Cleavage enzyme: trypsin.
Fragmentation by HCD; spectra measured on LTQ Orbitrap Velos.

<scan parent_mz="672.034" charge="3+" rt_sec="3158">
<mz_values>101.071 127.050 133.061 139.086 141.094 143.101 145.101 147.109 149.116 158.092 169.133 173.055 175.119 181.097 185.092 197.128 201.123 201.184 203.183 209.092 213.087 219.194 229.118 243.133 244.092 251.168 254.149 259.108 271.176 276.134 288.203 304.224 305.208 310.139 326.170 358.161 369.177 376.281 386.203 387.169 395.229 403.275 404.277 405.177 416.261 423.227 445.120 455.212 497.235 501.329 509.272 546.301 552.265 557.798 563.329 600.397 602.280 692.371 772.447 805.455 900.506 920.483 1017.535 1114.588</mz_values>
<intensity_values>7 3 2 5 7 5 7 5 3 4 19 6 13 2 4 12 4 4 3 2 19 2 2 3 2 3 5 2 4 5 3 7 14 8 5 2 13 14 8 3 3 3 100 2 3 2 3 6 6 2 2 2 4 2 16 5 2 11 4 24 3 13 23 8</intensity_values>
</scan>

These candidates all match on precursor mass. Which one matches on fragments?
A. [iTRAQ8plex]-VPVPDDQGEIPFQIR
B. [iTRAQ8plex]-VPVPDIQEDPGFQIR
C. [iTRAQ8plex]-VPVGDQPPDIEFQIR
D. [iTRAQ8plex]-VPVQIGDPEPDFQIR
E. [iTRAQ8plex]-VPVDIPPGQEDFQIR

Candidate C: [iTRAQ8plex]-VPVGDQPPDIEFQIR. Matched b and y fragment ions: 7 for A, 7 for B, 16 for C, 7 for D and 7 for E.

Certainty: near certain
Peak labels: 101.071 imm Q | 158.092 y1-NH3 | 169.133 internal-PV-CO | 173.055 internal-GD | 175.119 y1 | 185.092 internal-PD-CO | 197.128 internal-PV | 201.123 internal-DI-CO | 213.087 internal-PD | 229.118 internal-DI | 243.133 internal-IE | 244.092 internal-DQ | 254.149 internal-PVG | 271.176 y2-NH3 | 276.134 internal-FQ | 288.203 y2 | 305.208 cleaved tag | 310.139 internal-PPD | 326.170 internal-PDI | 358.161 internal-DIE | 369.177 internal-PVGD | 376.281 a1 | 387.169 internal-EFQ-H2O | 404.277 b1 | 405.177 internal-EFQ | 416.261 y3 | 423.227 internal-PPDI | 455.212 internal-PDIE | 497.235 internal-PVGDQ | 501.329 b2 | 509.272 y8^2 | 546.301 y4-NH3 | 552.265 internal-PPDIE | 557.798 y9^2 | 563.329 y4 | 600.397 b3 | 602.280 internal-PDIEF | 692.371 y5 | 772.447 b5 | 805.455 y6 | 900.506 b6 | 920.483 y7 | 1017.535 y8 | 1114.588 y9